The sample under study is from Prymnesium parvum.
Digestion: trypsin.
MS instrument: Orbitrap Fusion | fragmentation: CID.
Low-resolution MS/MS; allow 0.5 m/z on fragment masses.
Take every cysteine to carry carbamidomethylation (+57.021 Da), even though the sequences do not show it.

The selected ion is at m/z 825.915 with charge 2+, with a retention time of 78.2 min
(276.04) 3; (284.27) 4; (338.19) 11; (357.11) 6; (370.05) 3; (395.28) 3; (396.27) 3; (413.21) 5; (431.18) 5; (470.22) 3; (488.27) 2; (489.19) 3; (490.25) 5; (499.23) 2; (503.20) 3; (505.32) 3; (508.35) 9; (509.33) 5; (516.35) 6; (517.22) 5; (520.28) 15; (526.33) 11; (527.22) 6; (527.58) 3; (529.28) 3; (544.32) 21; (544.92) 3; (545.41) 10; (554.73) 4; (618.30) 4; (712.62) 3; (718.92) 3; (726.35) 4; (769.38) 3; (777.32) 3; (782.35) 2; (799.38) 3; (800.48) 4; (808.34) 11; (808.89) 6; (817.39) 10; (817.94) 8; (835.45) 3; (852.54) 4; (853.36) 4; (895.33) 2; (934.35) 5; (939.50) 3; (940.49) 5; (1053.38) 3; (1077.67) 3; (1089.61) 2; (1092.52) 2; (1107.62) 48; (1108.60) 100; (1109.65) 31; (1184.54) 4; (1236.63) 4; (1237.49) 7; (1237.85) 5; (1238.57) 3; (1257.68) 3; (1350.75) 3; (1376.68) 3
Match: LSTLEPASSEFNVTR
Confidence: 99%
Mods: none
Monoisotopic mass: 1649.8261 Da
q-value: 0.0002
Precursor neutral mass: 1649.815 Da
Order taken from the database: L1-L4, P6-A7, S9-F11, N12-V13, T14-R15
Fragment annotation: {"y2": 276.04, "b3-H2O": 284.27, "y4": 489.19, "a5": 516.35, "b5-H2O": 526.33, "b5": 544.32, "y5-H2O": 618.30, "b8": 799.38, "y7-NH3": 835.45, "y7": 852.54, "y8": 939.50, "y10-H2O": 1089.61, "y10": 1107.62, "y11": 1236.63}